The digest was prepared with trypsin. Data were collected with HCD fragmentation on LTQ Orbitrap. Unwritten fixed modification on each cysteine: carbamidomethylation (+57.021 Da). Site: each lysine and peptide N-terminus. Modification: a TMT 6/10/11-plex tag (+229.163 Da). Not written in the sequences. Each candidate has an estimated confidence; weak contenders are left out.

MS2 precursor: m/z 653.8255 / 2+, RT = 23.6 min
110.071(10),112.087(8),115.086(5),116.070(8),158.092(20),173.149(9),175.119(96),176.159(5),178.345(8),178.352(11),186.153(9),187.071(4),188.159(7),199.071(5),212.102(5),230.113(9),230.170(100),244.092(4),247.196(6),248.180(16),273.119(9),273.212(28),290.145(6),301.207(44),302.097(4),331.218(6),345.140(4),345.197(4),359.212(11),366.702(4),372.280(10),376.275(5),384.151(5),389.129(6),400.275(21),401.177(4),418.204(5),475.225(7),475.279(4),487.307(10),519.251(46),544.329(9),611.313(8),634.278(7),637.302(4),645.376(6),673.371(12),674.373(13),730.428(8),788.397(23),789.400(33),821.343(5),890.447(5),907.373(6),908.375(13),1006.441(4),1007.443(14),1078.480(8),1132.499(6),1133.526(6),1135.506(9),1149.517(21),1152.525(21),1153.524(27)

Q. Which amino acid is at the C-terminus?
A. Arginine, R.

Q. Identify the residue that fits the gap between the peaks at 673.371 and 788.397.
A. With a residue mass of 115.027, aspartate (D) matches the gap of 115.026.

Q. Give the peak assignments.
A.
175.119	y1 +R
290.145	y2 +D
418.204	y3 +Q
519.251	y4 +T
634.278	y5 +D
907.373	y8 +SGE
1006.441	y9 +V
301.207	b1 +A
400.275	b2 +V
487.307	b3 +S
544.329	b4 +G
673.371	b5 +E
788.397	b6 +D
158.092	y1-NH3
273.119	y2-NH3
401.177	y3-NH3
273.212	a1
372.280	a2
645.376	a5
187.071	internal GE
212.102	internal TQ-H2O
230.113	internal TQ
244.092	internal QD
302.097	internal GED
345.140	internal DTQ
389.129	internal SGED
112.087	Imm-R-NH3
230.170	whole tag

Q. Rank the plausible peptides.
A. AVSGEDTQDR 99%

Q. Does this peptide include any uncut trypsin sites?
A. Zero missed sites.

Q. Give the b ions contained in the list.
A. b1, b2, b3, b4, b5 and b6.

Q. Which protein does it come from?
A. Eukaryotic translation initiation factor 3 subunit A (EIF3A, Q14152, Homo sapiens), residues 131 to 140 (shared; other genes: 1).

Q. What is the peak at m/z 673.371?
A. The m/z 673.371 peak is b5, meaning the first 5 residues (AVSGE), charge 1+.